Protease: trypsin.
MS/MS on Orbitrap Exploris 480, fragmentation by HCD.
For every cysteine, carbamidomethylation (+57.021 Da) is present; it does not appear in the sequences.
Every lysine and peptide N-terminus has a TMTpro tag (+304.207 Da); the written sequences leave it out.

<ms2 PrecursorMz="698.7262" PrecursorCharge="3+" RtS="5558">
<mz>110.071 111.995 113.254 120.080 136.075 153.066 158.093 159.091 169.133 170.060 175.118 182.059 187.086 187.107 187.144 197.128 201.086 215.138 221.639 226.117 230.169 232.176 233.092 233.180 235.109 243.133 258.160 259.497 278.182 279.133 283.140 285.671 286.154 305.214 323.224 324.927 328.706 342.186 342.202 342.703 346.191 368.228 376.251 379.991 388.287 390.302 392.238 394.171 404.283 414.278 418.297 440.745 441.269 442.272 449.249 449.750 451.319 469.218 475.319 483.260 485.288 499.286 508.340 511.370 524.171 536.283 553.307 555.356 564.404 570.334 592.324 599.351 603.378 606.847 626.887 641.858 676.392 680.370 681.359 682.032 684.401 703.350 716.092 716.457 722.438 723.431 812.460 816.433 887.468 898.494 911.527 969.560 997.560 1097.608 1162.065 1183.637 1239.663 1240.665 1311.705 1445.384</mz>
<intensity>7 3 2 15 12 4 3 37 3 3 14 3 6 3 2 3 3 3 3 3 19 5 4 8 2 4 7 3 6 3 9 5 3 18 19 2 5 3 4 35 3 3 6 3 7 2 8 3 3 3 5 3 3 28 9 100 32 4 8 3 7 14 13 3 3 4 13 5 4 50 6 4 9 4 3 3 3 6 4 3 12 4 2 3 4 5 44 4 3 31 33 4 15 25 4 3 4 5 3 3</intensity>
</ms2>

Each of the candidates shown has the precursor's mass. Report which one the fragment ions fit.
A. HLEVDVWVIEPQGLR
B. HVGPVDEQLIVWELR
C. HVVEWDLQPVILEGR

A = HLEVDVWVIEPQGLR. Matched b and y ions per candidate: 21 for A, 3 for B and 9 for C.

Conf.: high
Interpreted peaks: y1 +R (175.118), y5 (570.334), y5^2 (285.671), y7 +IE (812.460), y8 +V (911.527), y9 +W (1097.608), y11 +DV (1311.705), b1 +H (442.272), b1^2 (221.639), b2 +L (555.356), b2^2 (278.182), b3 +E (684.401), b3^2 (342.703), b4^2 +V (392.238), b5 +D (898.494), b5^2 (449.750), b6 +V (997.560), b6^2 (499.286), b7 +W (1183.637), b7^2 (592.324), b8^2 +V (641.858), y1-17 (158.093), y5-17 (553.307), b5-18^2 (440.745), a1 (414.278), a6 (969.560), int LE-28 (215.138), int PQ (226.117), int LE (243.133), int VW-28 (258.160), int PQG (283.140), int VW (286.154), int LEV (342.202), immonium H (110.071), immonium W (159.091), intact tag (305.214)